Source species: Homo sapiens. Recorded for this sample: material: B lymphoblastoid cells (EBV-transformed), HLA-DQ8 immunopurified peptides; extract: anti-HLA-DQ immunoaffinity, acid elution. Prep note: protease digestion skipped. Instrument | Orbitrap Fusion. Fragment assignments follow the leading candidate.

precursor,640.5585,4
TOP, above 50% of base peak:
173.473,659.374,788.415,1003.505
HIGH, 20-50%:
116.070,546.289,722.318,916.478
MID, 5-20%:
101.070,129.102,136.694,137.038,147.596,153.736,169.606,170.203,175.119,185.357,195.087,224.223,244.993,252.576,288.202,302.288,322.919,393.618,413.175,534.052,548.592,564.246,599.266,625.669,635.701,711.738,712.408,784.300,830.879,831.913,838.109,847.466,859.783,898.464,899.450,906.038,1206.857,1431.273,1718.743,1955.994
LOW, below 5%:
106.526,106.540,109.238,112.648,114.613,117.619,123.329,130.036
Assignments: Imm-Q at 101.07; y1 at 175.12; b2 at 195.09; y2 at 288.20; y4 at 546.29; b15^3 at 548.59; b10^2 at 564.25; y5 at 659.37; b13^2 at 722.32; b7 at 784.30; y6 at 788.42; y7-H2O at 898.46; y7-NH3 at 899.45; y7 at 916.48; y8 at 1003.51
Interpretation: HGDQM(ox)AQKSQSTQISQELEELR (0.99)
Mods: oxidation on M5 | Elemental formula: C103H171N33O41S | Error: +0.7 ppm | Intensity explained: 51% | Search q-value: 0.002 | Protein's organism: Homo sapiens | Order taken from the database: H1-G2, D3-Q7, K8-Q10, S11-Q13